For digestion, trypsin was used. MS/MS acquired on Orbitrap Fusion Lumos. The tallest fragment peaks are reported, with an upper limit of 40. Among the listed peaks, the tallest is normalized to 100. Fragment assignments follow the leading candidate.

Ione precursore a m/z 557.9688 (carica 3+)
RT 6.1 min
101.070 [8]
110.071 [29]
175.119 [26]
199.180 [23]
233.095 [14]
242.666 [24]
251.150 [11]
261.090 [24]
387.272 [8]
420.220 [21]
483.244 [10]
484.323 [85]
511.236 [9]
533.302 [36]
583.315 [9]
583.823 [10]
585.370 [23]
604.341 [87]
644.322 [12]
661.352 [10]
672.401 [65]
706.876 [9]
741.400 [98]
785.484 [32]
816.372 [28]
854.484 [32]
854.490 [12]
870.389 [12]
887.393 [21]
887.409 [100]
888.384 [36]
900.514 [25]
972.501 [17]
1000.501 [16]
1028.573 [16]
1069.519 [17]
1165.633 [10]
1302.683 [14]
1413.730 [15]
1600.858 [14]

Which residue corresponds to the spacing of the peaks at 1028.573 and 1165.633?
For a gap of 137.060, the match is histidine (H), with residue mass 137.059.

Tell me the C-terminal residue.
Arginine (R)

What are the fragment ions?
{"175.12": "y1", "387.27": "y3", "484.32": "y4", "242.67": "y4 2+", "585.37": "y5", "672.40": "y6", "785.48": "y7", "900.51": "y8", "1028.57": "y9", "1165.63": "y10", "583.32": "y10 2+", "1302.68": "y11", "1600.86": "y14", "644.32": "b6", "887.41": "b8", "1000.50": "b9", "1413.73": "y12-NH3", "706.88": "y12-H2O 2+", "870.39": "b8-NH3", "1069.52": "b10-H2O", "101.07": "a2", "972.50": "a9", "110.07": "imm H"}

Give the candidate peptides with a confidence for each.
AGLQHHQDLSTPVLR (prob. 99%)

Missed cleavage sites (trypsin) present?
None present.